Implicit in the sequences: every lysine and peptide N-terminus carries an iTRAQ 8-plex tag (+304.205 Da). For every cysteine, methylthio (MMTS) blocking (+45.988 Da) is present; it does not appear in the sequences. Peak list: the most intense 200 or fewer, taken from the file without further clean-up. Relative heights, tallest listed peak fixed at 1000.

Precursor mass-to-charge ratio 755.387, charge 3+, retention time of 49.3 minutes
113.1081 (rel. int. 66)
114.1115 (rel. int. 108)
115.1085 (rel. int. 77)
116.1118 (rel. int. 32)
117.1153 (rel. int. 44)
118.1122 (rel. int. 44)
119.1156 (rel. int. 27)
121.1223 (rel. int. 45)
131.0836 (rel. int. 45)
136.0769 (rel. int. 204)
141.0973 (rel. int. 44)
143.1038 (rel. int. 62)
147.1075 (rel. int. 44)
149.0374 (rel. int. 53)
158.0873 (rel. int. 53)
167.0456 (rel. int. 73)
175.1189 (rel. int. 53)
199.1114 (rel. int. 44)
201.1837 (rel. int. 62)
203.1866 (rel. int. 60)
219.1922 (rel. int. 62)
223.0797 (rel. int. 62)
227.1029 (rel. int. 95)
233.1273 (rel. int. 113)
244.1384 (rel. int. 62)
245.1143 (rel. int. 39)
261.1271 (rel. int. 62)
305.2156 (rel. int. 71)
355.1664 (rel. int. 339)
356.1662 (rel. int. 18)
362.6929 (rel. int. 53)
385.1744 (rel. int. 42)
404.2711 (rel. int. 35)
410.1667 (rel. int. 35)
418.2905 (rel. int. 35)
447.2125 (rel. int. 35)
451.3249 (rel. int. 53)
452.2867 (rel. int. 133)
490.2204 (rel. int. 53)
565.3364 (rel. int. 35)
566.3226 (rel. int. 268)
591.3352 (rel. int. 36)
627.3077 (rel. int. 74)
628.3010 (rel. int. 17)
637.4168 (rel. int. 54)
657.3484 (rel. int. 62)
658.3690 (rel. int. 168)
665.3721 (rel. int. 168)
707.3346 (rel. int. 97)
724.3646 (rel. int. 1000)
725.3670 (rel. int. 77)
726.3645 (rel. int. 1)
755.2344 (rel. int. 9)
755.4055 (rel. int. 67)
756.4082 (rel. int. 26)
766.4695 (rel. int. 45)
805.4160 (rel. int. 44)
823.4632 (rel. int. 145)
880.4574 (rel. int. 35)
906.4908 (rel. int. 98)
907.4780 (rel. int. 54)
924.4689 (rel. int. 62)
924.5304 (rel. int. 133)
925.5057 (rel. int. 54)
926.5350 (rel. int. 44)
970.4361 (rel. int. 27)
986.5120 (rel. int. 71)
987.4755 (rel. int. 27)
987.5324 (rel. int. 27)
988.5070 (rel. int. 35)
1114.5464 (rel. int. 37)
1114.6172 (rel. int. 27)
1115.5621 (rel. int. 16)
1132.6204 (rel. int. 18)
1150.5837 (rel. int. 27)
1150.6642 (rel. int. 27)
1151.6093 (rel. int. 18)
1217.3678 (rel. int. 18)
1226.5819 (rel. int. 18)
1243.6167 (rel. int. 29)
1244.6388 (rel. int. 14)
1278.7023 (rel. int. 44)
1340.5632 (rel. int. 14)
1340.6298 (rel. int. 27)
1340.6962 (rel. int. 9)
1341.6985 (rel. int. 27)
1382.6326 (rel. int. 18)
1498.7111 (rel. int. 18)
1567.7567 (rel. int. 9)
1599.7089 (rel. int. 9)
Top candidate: FNVTGTPEQYVPYSTTR 0.99
Formula: C95[13C]7H154N25[15N]O32
Explained intensity: 50%
Cleavages seen: 11 of 16
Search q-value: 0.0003
Taxon: Homo sapiens
Observed mass: 2263.139 Da
Order taken from the database: V3-T4, Y10-V11, Y13-T16
Identified fragments: 724.36 y(6), 566.32 b(2), 136.08 Imm-Y, 823.46 b(5), 452.29 b(1), 114.11 reporter, 906.49 b(6)-H2O, 707.33 y(6)-NH3, 227.10 internal PE, 115.11 reporter, 725.37 y(6)+i, 627.31 y(5), 986.51 y(8), 113.11 reporter, 907.48 b(6)-NH3, 175.12 y(1), 121.12 reporter, 118.11 reporter, 805.42 y(7)-H2O, 117.12 reporter, 385.17 internal GTPE, 1114.55 y(9), 447.21 y(4)-NH3, 116.11 reporter, 1243.62 y(10), 119.12 reporter, 1150.58 b(8), 1340.63 y(11), 1226.58 y(10)-NH3, 1498.71 y(13), 726.36 y(6)+2i

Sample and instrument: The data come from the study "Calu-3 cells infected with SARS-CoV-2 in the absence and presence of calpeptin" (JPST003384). Species: Homo sapiens. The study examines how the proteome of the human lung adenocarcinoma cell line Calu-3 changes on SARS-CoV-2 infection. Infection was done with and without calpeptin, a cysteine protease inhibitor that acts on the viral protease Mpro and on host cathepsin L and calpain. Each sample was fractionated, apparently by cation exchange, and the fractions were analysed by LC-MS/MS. The sample: strain: Calu-3; material: cells. Peptides were produced with trypsin as the protease. Mass spectrometer: TripleTOF 5600.